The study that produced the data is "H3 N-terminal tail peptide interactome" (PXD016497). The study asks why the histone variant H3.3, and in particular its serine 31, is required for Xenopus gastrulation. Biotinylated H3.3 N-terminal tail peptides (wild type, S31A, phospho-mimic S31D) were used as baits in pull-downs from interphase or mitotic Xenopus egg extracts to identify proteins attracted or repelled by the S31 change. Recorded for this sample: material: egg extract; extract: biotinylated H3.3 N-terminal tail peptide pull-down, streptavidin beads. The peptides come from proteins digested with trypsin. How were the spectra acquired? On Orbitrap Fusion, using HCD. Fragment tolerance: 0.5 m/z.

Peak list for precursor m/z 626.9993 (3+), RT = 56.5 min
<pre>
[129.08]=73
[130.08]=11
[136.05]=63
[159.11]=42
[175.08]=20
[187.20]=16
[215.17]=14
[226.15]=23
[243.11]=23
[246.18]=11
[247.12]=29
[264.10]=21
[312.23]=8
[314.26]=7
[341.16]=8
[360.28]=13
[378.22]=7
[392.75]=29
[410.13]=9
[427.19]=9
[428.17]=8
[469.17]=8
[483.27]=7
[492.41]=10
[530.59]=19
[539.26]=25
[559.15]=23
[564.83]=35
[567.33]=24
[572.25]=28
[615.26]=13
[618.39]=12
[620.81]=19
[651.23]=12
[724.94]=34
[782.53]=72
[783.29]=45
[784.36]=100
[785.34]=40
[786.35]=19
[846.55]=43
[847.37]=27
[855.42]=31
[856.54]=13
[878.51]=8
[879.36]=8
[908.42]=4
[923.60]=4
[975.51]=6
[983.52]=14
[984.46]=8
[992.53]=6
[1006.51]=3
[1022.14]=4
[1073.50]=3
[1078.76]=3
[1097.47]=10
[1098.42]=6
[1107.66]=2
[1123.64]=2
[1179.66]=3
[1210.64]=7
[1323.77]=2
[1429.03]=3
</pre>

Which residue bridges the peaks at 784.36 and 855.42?
Gap: 71.06 | Match: alanine (A) | Residue mass: 71.04

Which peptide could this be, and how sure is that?
QYYTLLNKAPDFLHR (0.99)

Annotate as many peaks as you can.
784.36 is y6, 782.53 is b6, 136.05 is immonium Y, 785.34 is y6 iso1, 855.42 is y7, 392.75 is y6(2+), 572.25 is y4, 539.26 is b9-H2O(2+) or b4-NH3, 264.10 is a2, 175.08 is y1, 983.52 is y8, 856.54 is y7 iso1, 651.23 is b5-H2O, 1097.47 is y9, 492.41 is y8(2+), 427.19 is a3, 984.46 is y8 iso1, 312.23 is y2, 483.27 is y8-H2O(2+), 1210.64 is y10, 1098.42 is y9 iso1, 1006.51 is b8-H2O, 1323.77 is y11

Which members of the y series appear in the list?
y1, y2, y4, y6, y7, y8, y9, y10 and y11.

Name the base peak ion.
m/z 784.36 represents y6, namely the last 6 residues (PDFLHR), charge 1+.

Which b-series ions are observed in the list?
b6.